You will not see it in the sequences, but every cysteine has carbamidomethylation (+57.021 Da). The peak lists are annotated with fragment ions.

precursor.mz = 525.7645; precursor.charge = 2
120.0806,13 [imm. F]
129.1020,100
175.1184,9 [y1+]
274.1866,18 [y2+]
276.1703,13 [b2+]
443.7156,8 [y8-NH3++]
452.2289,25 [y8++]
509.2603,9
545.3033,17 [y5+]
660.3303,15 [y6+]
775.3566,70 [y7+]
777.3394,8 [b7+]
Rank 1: FKDDAAEVR (99%)
Mods: none
Monoisotopic mass: 1049.5142 Da
Mass error: +0.3 ppm
Bond coverage: 6 of 8
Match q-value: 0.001
Observed mass: 1049.514 Da

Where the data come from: The sample: material: biological traces on historical clothing; extract: SDS-PAGE single band, trypsin digest. Protease for the digest: trypsin. The data come from Orbitrap Astral.